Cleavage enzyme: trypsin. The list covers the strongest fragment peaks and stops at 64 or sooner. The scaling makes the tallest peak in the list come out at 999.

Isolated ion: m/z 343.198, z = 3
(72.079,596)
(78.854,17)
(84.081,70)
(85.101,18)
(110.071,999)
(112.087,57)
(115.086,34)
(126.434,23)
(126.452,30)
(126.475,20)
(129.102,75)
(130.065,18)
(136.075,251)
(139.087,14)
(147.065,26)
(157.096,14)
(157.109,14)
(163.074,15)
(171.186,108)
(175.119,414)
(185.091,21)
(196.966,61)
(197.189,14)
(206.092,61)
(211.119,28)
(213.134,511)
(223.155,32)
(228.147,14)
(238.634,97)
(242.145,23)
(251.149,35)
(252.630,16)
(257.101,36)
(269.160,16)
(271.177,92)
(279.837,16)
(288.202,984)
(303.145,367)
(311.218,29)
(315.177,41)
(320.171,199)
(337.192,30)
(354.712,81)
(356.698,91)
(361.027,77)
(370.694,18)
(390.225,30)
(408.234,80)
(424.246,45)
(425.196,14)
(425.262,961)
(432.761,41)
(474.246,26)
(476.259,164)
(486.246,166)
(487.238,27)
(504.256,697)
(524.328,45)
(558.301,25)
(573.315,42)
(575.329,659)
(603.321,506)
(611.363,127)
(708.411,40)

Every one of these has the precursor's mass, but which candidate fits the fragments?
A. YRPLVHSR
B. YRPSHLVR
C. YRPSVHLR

Option C, YRPSVHLR.

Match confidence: 99%
Peak identities:
y1 175.119
y2 288.202
y3 425.262
y3 2+ 213.134
y4 524.328
y5 611.363
y6 708.411
y6 2+ 354.712
y7 2+ 432.761
b2 320.171
b4 504.256
b4 2+ 252.630
b5 603.321
b6 2+ 370.694
y1-H2O 157.109
y2-NH3 271.177
y3-NH3 408.234
y7-NH3 2+ 424.246
b2-NH3 303.145
b4-H2O 486.246
a4 476.259
a5 575.329
p-H2O 3+ 337.192
int PS-CO 157.096
int PS 185.091
int HL-CO 223.155
int HL 251.149
imm V 72.079
imm H 110.071
imm R-NH3 112.087
imm Y 136.075